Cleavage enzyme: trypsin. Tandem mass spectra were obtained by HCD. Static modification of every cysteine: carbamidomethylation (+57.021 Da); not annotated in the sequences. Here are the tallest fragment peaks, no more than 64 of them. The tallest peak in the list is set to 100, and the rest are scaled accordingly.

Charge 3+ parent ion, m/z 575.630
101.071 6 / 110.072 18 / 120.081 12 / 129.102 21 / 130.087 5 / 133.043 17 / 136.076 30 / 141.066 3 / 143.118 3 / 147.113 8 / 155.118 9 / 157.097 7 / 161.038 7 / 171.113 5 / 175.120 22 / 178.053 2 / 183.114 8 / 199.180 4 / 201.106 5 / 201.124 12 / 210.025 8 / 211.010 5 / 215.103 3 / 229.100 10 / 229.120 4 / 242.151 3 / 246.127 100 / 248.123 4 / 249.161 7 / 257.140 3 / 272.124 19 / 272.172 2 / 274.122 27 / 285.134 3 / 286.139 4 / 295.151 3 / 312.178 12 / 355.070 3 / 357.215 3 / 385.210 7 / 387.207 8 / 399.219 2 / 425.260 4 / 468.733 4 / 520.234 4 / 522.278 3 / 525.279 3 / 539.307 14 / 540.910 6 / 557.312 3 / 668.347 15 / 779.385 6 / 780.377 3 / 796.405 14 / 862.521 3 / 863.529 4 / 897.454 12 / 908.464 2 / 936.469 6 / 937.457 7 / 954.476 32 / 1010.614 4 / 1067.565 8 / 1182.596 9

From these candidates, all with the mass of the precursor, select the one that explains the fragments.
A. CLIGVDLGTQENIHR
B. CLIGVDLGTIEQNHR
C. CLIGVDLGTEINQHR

Best fit: A
Count the b and y ions that match: 12 for A, 9 for B and 9 for C.

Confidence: confident, 99%
What each peak is:
immonium Q	101.071
immonium H	110.072
int GV-28	129.102
a1	133.043
int IG-28	143.118
int GV	157.097
int IG	171.113
y1	175.120
int DL-28	201.124
int VD	215.103
int DL	229.120
a2	246.127
int GVD	272.124
b2	274.122
int DLG	286.139
y2-17	295.151
y2	312.178
int IGVD	385.210
b3	387.207
y3	425.260
y8-18^2	468.733
y4-17	522.278
y4	539.307
y5	668.347
y6-17	779.385
y6	796.405
y7	897.454
y8-18	936.469
y8-17	937.457
y8	954.476
y9	1067.565
y10	1182.596